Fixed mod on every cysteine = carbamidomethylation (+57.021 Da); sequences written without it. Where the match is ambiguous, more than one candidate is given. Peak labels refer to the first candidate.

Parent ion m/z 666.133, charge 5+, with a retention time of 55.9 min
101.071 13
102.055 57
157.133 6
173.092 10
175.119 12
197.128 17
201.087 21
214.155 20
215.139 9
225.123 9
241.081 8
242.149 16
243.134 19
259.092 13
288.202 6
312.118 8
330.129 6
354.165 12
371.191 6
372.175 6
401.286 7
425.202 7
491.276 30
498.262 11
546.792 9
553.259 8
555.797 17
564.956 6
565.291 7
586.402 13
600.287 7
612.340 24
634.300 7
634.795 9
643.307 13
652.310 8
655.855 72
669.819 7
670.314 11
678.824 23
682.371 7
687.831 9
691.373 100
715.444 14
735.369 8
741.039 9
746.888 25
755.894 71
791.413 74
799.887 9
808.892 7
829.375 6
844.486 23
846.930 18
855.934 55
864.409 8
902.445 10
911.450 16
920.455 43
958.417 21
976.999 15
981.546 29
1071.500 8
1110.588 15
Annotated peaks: 175.119 y1, 288.202 y2, 401.286 y3, 586.402 y5, 715.444 y6, 844.486 y7, 981.546 y8, 491.276 y8++, 1110.588 y9, 555.797 y9++, 612.340 y10++, 655.855 y11++, 691.373 y12++, 755.894 y13++, 791.413 y14++, 855.934 y15++, 920.455 y16++, 976.999 y17++, 242.149 b2, 371.191 b3, 652.310 b11++, 687.831 b12++, 808.892 b14++, 546.792 y9-H2O++, 682.371 y12-H2O++, 746.888 y13-H2O++, 846.930 y15-H2O++, 911.450 y16-H2O++, 225.123 b2-NH3, 354.165 b3-NH3, 425.202 b4-NH3, 553.259 b5-H2O, 829.375 b7-NH3, 958.417 b8-NH3, 1071.500 b9-NH3, 600.287 b10-NH3++, 643.307 b11-H2O++, 678.824 b12-H2O++, 735.369 b13-H2O++, 799.887 b14-H2O++, 864.409 b15-H2O++, 101.071 a1, 214.155 a2, 173.092 internal EA-CO, 201.087 internal EA, 215.139 internal LE-CO, 241.081 internal EE-H2O, 243.134 internal LE, 259.092 internal EE, 312.118 internal EAE-H2O, 330.129 internal EAE, 372.175 internal LEE, 102.055 Imm-E
Peptide call: QLEAEKM(ox)ELQSALEEAEASLEHEEGKILR (0.99)
PTMs: oxidation on M7
Elemental formula: C140H232N38O53S
Theoretical neutral mass: 3325.6348 Da
Cleavages seen: 19 of 28
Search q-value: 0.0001
Source protein: Myosin-7 (MYH7, P12883)
Species: Homo sapiens
Neutral mass: 3325.629 Da

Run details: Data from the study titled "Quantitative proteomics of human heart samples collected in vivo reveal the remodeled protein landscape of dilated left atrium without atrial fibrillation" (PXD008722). The biological source of the sample is Homo sapiens. Tissue homogenized, TCA precipitated, reduced/alkylated, Lys-C/trypsin in-solution digest, C18 SepPak desalting, high-pH reversed-phase prefractionation into 12 fractions; nano-LC C18 1 h gradient, Q Exactive HF, positive ESI, data-dependent Top12 HCD. Recorded for this sample: material: right atrium biopsy; clinical group: mitral valve regurgitation; fraction: 2. The digest was prepared with trypsin. Fragmentation by HCD.